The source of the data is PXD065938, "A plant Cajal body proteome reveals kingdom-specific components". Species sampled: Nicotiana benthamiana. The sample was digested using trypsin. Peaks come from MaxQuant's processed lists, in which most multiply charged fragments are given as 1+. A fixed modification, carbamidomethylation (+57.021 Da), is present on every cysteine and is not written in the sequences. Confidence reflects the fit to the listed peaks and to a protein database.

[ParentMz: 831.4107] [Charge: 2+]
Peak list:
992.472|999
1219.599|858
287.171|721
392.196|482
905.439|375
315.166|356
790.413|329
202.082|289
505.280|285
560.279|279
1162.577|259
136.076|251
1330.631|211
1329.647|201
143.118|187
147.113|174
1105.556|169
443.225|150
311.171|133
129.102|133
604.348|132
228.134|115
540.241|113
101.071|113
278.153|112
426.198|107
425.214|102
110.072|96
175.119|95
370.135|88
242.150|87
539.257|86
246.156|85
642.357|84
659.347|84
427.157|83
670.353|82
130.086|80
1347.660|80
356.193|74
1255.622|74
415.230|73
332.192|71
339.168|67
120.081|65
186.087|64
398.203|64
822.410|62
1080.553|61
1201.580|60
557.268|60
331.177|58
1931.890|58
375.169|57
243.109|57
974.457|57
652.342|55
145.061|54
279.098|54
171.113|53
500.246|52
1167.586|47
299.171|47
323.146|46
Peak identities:
- 147.113: y1 +K
- 278.153: y2 +M
- 392.196: y3 +N
- 505.280: y4 +I
- 604.348: y5 +V
- 790.413: y7 +GE
- 905.439: y8 +N[Deamidated]
- 992.472: y9 +S
- 1105.556: y10 +I
- 1162.577: y11 +G
- 1219.599: y12 +G
- 1347.660: y13 +Q
- 145.061: b2 +SG
- 202.082: b3 +G
- 315.166: b4 +I
- 443.225: b5 +Q
- 500.246: b6 +G
- 557.268: b7 +G
- 670.353: b8 +I
- 129.102: y1-H2O
- 130.086: y1-NH3
- 375.169: y3-NH3
- 974.457: y9-H2O
- 1201.580: y12-H2O
- 1329.647: y13-H2O
- 1330.631: y13-NH3
- 425.214: b5-H2O
- 426.198: b5-NH3
- 539.257: b7-H2O
- 540.241: b7-NH3
- 652.342: b8-H2O
- 287.171: a4
- 415.230: a5
- 642.357: a8
- 822.410: p-H2O++
- 143.118: int GI-CO
- 171.113: int GI
- 186.087: int QG
- 228.134: int IN
- 242.150: int IQ
- 243.109: int QGG
- 299.171: int GIQ
- 356.193: int GGIQ
- 101.071: imm(Q)
Potential peptides:
1. SGGIQGGISN[Deamidated]GEVINMK (0.99)
Modifications: deamidation on N10; Elemental formula: C68H116N20O26S; Monoisotopic mass: 1660.8090 Da; Mass error: -1.3 ppm; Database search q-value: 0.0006; Measured neutral mass: 1660.807 Da